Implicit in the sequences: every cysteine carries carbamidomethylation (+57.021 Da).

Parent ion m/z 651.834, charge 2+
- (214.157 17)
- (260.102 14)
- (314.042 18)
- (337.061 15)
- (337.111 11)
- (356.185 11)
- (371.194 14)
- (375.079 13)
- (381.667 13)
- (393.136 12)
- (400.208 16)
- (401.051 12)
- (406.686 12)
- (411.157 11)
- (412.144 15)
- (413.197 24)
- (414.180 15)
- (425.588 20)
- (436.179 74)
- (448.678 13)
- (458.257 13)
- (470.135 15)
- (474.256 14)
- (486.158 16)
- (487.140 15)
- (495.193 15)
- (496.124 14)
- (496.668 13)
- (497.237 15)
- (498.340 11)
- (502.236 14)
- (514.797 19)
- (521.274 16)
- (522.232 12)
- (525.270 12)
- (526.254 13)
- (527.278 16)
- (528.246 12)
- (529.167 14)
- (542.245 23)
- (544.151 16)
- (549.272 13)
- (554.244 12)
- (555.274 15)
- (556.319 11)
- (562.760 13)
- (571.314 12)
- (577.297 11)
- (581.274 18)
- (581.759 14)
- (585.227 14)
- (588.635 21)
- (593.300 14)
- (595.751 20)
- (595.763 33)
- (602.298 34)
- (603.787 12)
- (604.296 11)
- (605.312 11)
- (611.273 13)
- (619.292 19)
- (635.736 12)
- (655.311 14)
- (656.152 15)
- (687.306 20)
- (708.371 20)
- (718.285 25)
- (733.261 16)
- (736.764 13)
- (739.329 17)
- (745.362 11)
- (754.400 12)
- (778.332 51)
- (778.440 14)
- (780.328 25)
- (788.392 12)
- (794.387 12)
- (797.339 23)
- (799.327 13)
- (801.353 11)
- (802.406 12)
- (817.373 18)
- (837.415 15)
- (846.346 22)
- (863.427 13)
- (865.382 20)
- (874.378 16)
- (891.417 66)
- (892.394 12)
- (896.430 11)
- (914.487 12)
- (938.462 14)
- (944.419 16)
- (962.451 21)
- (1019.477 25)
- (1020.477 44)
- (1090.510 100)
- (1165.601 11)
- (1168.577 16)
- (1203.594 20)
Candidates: {"VLAGALNDICEK": "99%"}
Modifications: only the fixed ones
Elemental formula: C55H95N15O19S
Calculated monoisotopic mass: 1301.6649 Da
Cleavages seen: 8 of 11
Stretches of unproven order: N7-D8, C10-K12
Explained peaks: y3 436.179; y4 549.272; y11-H2O^2 593.300; y11^2 602.298; b8 754.400; y6 778.332; y7-NH3 874.378; y7 891.417; y8 962.451; y9 1019.477; y10 1090.510; y11 1203.594

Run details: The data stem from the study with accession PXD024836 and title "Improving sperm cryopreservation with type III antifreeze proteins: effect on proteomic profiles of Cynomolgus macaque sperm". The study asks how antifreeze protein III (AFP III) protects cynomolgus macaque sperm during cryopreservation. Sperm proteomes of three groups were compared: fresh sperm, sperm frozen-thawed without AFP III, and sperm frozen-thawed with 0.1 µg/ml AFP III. Washed sperm were sonicated in lysis buffer, and protein was quantified by BCA and digested with trypsin. Peptides were separated on a 25 cm C18 column with a nanoElute UHPLC and analysed label-free on a timsTOF Pro in PASEF mode. The protein sample was treated with trypsin for digestion. MS/MS acquired on timsTOF Pro.